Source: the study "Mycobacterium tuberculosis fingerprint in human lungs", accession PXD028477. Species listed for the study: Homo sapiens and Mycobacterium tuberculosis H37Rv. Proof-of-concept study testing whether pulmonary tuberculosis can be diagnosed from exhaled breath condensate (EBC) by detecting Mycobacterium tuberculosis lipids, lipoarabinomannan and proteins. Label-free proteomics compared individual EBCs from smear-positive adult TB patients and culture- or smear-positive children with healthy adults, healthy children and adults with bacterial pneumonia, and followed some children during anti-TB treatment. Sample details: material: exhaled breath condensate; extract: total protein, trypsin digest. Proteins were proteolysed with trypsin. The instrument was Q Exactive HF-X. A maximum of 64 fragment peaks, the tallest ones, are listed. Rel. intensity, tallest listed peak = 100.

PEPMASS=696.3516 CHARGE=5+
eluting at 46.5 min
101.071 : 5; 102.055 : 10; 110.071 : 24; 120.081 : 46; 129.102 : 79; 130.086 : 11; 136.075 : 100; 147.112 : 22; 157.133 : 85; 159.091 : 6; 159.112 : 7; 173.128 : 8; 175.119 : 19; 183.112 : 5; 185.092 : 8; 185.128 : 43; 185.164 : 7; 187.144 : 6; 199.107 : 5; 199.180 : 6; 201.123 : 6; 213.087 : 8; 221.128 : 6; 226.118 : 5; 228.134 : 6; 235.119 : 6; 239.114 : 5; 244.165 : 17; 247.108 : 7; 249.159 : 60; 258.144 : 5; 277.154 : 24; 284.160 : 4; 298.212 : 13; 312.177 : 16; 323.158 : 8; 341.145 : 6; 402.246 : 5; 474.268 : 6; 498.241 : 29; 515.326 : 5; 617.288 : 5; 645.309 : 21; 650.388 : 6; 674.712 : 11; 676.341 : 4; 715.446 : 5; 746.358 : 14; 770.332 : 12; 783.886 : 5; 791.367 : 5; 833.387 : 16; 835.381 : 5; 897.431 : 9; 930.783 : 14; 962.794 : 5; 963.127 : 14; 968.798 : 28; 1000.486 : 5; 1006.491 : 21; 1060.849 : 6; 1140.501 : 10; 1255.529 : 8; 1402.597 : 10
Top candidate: AILYLNTGYQRQLLYKHFDGSYSTFGEHR (99%)
Modified residues: none | Monoisotopic mass: 3476.7266 Da | Matched intensity: 65% | Cleavages seen: 15 of 28 | From protein: Alpha-2-macroglobulin (A2M, Q7SIH1) | Precursor neutral mass: 3476.722 Da | Stretches of unproven order: A1-I2, T7-K16, G20-Y22, G26-E27
Peak identities: 101.07 (immonium Q); 102.06 (immonium E); 110.07 (immonium H); 120.08 (immonium F); 136.08 (immonium Y); 157.13 (a2); 175.12 (y1); 185.13 (b2); 228.13 (internal LN); 249.16 (internal LY-CO); 277.15 (internal LY); 298.21 (b3); 312.18 (y2); 323.16 (y5²⁺); 498.24 (y4); 645.31 (y5); 746.36 (y6); 770.33 (y13²⁺); 833.39 (y7); 930.78 (y23³⁺); 968.80 (y24³⁺); 1006.49 (y25³⁺); 1060.85 (y26³⁺); 1140.50 (y10); 1255.53 (y11); 1402.60 (y12)